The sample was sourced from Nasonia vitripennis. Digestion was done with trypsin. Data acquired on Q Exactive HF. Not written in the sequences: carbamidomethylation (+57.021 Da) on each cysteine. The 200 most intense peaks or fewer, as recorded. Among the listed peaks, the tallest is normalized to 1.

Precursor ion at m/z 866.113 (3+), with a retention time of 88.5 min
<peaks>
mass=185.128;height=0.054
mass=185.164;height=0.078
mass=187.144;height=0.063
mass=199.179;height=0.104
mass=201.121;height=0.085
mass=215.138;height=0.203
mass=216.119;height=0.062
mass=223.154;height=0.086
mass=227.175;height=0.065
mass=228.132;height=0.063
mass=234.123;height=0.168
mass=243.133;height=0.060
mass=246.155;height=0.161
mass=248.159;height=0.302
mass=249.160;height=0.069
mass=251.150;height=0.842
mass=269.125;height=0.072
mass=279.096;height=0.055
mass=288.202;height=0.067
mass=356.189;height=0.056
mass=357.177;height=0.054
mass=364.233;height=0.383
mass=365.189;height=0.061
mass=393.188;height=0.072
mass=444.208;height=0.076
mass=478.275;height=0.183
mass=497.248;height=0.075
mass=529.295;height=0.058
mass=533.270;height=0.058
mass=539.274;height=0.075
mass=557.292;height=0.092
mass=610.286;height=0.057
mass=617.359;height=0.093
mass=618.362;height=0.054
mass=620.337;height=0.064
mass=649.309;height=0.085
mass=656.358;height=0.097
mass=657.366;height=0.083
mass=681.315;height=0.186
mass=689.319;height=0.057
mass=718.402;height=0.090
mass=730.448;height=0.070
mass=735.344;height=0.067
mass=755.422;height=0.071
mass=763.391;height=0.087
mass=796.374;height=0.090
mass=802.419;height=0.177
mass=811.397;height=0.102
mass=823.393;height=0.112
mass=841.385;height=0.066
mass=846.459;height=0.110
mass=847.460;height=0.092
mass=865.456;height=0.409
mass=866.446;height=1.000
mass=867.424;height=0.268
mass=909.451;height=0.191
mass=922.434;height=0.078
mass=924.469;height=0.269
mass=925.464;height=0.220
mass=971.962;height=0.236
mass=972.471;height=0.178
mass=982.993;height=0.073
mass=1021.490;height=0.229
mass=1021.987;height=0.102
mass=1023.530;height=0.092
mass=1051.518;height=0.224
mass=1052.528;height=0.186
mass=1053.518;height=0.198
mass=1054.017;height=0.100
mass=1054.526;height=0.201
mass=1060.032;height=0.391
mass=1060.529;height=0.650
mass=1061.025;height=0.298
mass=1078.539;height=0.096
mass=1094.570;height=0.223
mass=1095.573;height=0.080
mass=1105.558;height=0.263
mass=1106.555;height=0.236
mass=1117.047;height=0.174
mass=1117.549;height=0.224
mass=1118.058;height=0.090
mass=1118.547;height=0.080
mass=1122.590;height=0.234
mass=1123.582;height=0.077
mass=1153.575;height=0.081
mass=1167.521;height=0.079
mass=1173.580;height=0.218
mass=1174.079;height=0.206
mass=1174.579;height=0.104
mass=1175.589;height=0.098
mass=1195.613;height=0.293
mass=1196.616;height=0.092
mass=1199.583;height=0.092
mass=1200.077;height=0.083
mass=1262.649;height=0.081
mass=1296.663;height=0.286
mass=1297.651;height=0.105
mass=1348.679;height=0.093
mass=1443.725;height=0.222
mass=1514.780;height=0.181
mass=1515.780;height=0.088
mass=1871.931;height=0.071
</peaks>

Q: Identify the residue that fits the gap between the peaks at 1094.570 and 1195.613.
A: The gap amounts to 101.043; the matching residue is threonine (T) at residue mass 101.048.

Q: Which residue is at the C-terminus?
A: K, lysine.

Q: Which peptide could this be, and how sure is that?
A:
#1 IHINPGMFTAAFTTAVIYREDTK - confident

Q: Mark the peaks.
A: 223.154 = a2; 228.132 = int(IN); 248.159 = y2; 249.160 = y2 M+1; 251.150 = b2; 269.125 = int(NPG); 364.233 = b3; 365.189 = int(HIN); 478.275 = b4; 497.248 = b9-H2O++; 533.270 = b10-NH3++; 539.274 = y9-NH3++; 763.391 = b7; 811.397 = y6; 924.469 = y7; 925.464 = y7 M+1; 982.993 = y17++; 1023.530 = y8; 1051.518 = y19-NH3++; 1060.032 = y19++; 1060.529 = y19++ M+1; 1061.025 = y19++ M+2; 1094.570 = y9; 1095.573 = y9 M+1; 1117.047 = y20++; 1117.549 = y20++ M+1; 1118.058 = y20++ M+2; 1153.575 = b11; 1173.580 = y21++; 1174.079 = y21++ M+1; 1174.579 = y21++ M+2; 1195.613 = y10; 1196.616 = y10 M+1; 1296.663 = y11; 1443.725 = y12; 1514.780 = y13; 1515.780 = y13 M+1